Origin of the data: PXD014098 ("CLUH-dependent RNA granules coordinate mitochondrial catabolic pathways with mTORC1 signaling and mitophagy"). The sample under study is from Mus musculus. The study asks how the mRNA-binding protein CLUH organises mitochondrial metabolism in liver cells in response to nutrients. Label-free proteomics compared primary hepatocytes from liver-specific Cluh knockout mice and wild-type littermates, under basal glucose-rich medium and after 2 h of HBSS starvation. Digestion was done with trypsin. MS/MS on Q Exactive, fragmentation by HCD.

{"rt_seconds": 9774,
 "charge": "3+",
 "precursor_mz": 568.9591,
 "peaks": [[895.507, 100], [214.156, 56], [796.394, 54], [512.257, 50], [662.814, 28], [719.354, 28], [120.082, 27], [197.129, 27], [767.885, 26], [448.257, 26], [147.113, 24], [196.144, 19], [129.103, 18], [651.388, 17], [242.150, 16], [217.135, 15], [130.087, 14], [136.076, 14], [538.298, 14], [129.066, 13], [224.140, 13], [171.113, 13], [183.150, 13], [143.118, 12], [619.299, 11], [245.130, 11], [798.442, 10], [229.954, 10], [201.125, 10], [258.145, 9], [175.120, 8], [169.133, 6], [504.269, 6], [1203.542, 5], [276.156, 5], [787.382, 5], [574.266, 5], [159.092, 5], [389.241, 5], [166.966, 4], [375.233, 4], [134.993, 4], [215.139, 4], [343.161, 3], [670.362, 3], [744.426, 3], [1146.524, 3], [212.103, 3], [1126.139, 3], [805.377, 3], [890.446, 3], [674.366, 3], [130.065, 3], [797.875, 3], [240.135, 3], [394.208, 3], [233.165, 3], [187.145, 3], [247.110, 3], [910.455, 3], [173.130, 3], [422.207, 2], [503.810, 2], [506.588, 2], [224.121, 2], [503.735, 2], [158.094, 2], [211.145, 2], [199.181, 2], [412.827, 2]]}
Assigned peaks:
m/z 147.113: y1
m/z 276.156: y2
m/z 389.241: y3
m/z 504.269: y4
m/z 619.299: y5
m/z 805.377: y6
m/z 662.814: y10^2
m/z 719.354: y11^2
m/z 767.885: y12^2
m/z 512.257: y12^3
m/z 796.394: y13^2
m/z 171.113: b2
m/z 129.103: y1-H2O
m/z 130.087: y1-NH3
m/z 258.145: y2-H2O
m/z 787.382: y13-H2O^2
m/z 143.118: a2
m/z 120.082: Imm-F
m/z 159.092: Imm-W
Best match: LGPLTRDFWDN(deam)LEK
Match confidence: 0.99
Mass error: +2.1 ppm
Backbone bonds with an ion: 10 of 13
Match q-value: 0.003
Protein match: Apolipoprotein A-I (Apoa1, Q00623)
Residues: 87-100
Organism: Mus musculus